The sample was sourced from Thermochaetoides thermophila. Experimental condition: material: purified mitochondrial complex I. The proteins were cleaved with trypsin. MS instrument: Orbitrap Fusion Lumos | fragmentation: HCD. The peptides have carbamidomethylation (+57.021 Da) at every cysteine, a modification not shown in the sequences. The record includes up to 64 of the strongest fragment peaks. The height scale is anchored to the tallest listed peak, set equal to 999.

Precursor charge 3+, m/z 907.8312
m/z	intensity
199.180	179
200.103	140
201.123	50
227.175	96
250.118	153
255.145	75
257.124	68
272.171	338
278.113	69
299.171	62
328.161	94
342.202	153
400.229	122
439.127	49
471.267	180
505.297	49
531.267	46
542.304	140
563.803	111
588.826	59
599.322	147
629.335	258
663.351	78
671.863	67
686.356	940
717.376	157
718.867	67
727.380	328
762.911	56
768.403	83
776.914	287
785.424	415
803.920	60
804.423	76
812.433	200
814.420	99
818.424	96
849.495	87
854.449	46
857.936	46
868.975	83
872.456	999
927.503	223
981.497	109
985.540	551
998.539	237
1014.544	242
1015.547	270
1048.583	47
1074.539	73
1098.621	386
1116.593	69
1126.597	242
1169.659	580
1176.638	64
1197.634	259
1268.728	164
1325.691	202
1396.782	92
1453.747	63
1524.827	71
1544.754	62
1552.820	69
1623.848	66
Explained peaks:
199.180: int(LL-CO)
200.103: int(AQ)
201.123: int(LS)
227.175: int(LL)
250.118: a(2)
255.145: y(2)-NH3
257.124: int(QQ)
272.171: y(2)
278.113: b(2)
299.171: int(QVA)
328.161: int(QAQ)
400.229: y(3)
471.267: y(4)
531.267: b(4)
542.304: y(5)
563.803: b(10)^2
599.322: b(11)^2
629.335: y(6)
663.351: b(12)^2
686.356: y(7)
718.867: b(13)-NH3^2
727.380: b(13)^2
768.403: y(8)-NH3
776.914: b(14)^2
785.424: y(8)
803.920: b(15)-NH3^2
804.423: b(15)-NH3^2+i
812.433: b(15)^2
814.420: b(7)
854.449: y(9)-H2O
868.975: b(16)^2
872.456: y(9)
927.503: b(8)
985.540: y(10)
998.539: b(9)
1098.621: y(11)
1126.597: b(10)
1169.659: y(12)
1197.634: b(11)
1268.728: y(13)
1325.691: b(12)
1396.782: y(14)
1453.747: b(13)
1524.827: a(14)
1552.820: b(14)
1623.848: b(15)
Top hit: NYPRPSVIAQAQQVALLSVGSAAQPR 0.99
Modifications: none
Formula: C119H197N37O36
Calculated monoisotopic mass: 2720.4722 Da
Mass error: -0.2 ppm
Explained intensity: 84%
Bonds covered: 20 of 25
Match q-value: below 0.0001
From protein: NADH-ubiquinone oxidoreductase-like protein (CTHT_0063510, G0SEF0)
Residues: 88-113
Organism: Chaetomium thermophilum
Measured neutral mass: 2720.472 Da
Order taken from the database: N1-Y2, P3-R4, P5-V7, P25-R26